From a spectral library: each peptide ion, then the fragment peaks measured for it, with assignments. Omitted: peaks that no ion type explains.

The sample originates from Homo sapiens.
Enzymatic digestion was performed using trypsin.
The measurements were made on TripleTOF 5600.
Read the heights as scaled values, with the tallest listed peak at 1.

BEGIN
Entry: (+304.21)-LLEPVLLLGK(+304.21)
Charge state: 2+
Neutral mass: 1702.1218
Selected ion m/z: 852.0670
 ProductMz      Abund Annotation
--------------------------------
   305.212      0.188  whole tag
   310.215      0.104 PVL internal
   390.302      0.100        a1+
   418.294      1.000        b1+
   503.391      0.062        a2+
   508.336      0.133        y2+
   531.384      0.403        b2+
   621.434      0.104        y3+
   660.417      0.328        b3+
   734.516      0.056        y4+
   969.645      0.105        b6+
  1043.694      0.368        y7+
  1082.726      0.194        b7+
  1172.776      0.042        y8+
  1195.785      0.048        b8+
END
Conf.: almost certain, 99%

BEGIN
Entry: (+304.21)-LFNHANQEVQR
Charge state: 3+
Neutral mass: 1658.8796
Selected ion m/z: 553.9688
 ProductMz      Abund Annotation
--------------------------------
   101.070      0.053     imm. Q
   110.072      1.000     imm. H
   158.090      0.060    y1-NH3+
   175.118      0.134        y1+
   243.110      0.094 NQ internal
   305.214      0.167  whole tag
   390.304      0.080        a1+
   400.218      0.047   b4-NH3++
   402.246      0.087        y3+
   418.292      0.406        b1+
   531.297      0.074        y4+
   537.378      0.047        a2+
   565.362      0.155        b2+
   642.330      0.060    y5-NH3+
   659.343      0.102        y5+
   679.411      0.635        b3+
   756.349      0.107    y6-NH3+
   773.385      0.266        y6+
   816.470      0.113        b4+
   844.430      0.154        y7+
  1659.889      0.325      prec+
END
Conf.: almost certain, 99%

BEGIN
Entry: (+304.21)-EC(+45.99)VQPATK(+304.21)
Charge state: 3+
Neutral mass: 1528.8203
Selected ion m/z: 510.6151
 ProductMz      Abund Annotation
--------------------------------
   351.731      0.122   y4-H2O++
   360.728      0.076       y4++
   434.252      0.599        b1+
   451.317      0.443        y1+
   552.365      0.456        y2+
   555.252      0.110        a2+
   583.249      1.000        b2+
   605.396      0.091    y3-H2O+
   623.411      0.184        y3+
   654.333      0.229        a3+
   682.309      0.230        b3+
   702.443      0.088    y4-H2O+
   720.452      0.423        y4+
   782.383      0.076        a4+
   810.375      0.463        b4+
END
Conf.: almost certain, 99%

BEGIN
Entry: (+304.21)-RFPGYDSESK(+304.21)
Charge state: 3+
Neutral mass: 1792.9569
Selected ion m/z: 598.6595
 ProductMz      Abund Annotation
--------------------------------
   136.078      0.997     imm. Y
   305.214      0.434  whole tag
   381.739      0.287       b4++
   451.320      1.000        y1+
   520.333      0.260    y2-H2O+
   538.351      0.738        y2+
   564.290      0.260       b7++
   591.353      0.825    b2-NH3+
   667.397      0.434        y3+
   745.427      0.750    b4-NH3+
   762.453      0.222        b4+
  1040.547      0.851        b6+
END
Conf.: almost certain, 99%

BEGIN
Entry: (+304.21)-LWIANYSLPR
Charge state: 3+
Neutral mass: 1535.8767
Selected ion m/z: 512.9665
 ProductMz      Abund Annotation
--------------------------------
   136.078      0.351     imm. Y
   159.094      0.774     imm. W
   175.119      0.224        y1+
   255.148      0.595    y2-NH3+
   272.168      0.217        y2+
   305.213      0.479  whole tag
   418.291      1.000        b1+
   472.288      0.288        y4+
   576.370      0.192        a2+
   604.374      0.741        b2+
   717.468      0.096        b3+
   749.403      0.319        y6+
   788.504      0.064        b4+
   820.431      0.355        y7+
   902.543      0.064        b5+
END
Conf.: almost certain, 99%